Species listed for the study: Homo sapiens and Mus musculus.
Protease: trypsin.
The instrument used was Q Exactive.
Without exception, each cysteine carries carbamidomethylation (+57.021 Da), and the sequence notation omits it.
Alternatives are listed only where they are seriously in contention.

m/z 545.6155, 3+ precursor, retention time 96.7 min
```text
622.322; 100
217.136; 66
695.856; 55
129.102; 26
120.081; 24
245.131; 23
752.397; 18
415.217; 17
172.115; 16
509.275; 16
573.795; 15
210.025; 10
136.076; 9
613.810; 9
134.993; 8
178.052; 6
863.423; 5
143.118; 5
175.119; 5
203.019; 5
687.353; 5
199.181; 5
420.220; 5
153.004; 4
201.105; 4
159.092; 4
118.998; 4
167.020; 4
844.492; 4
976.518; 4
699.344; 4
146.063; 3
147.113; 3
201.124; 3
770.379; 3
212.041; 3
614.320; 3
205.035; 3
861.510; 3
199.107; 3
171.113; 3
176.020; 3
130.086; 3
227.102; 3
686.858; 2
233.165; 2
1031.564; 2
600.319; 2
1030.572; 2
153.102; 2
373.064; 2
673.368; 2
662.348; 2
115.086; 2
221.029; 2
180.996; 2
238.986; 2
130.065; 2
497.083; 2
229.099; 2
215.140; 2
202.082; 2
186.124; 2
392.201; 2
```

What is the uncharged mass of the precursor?
Multiplying (m/z − 1.00728) by 3 gives a neutral mass of 1633.825 Da.

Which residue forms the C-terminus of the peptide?
R = arginine.

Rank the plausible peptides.
MLFPEAQRLESTGR (99%)

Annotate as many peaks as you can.
120.081 (imm F); 175.119 (y1); 199.107 (int(PE-CO)); 217.136 (a2); 227.102 (int(PE)); 245.131 (b2); 392.201 (b3); 415.217 (y11+++); 420.220 (y4); 509.275 (y9++); 573.795 (y10++); 613.810 (y11-NH3++); 622.322 (y11++); 662.348 (y6); 686.858 (y12-H2O++); 695.856 (y12++); 752.397 (y13++)